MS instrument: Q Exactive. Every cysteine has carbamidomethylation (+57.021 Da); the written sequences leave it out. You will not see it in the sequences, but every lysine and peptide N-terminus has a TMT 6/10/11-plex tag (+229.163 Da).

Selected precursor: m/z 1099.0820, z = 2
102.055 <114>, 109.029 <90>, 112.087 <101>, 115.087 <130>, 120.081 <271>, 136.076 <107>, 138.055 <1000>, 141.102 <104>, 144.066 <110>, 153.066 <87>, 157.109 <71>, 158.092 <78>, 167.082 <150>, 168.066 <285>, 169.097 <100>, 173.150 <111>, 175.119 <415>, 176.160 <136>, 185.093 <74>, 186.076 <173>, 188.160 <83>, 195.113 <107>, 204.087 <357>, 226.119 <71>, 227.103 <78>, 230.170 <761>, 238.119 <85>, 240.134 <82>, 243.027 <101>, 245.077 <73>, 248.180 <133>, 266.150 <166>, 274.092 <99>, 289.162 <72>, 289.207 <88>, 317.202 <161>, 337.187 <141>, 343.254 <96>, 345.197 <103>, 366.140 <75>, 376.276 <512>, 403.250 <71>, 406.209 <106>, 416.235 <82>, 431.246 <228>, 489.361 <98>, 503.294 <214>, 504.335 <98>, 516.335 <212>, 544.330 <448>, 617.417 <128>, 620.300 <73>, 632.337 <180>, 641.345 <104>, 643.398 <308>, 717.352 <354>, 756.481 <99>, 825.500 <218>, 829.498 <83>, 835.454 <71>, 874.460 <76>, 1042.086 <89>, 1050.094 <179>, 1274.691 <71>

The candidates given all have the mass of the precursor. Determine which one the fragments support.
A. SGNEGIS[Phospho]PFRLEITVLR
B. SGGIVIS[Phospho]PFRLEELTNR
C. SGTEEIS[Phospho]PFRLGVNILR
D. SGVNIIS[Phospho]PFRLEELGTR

Best fit: B
The b and y ion matches total 2 for A, 11 for B, 3 for C and 2 for D.

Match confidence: very high
Annotation: y1 at 175.119; y2 at 289.162; y4 at 503.294; y5 at 632.337; y7 at 874.460; y10 at 1274.691; b1 at 317.202; b3 at 431.246; b4 at 544.330; b5 at 643.398; b6 at 756.481; y1-H2O at 157.109; y1-NH3 at 158.092; b7-H3PO4 at 825.500; a1 at 289.207; a3 at 403.250; a4 at 516.335; precursor-H3PO4 2+ at 1050.094; Imm-E at 102.055; Imm-R-NH3 at 112.087; Imm-F at 120.081; intact tag at 230.170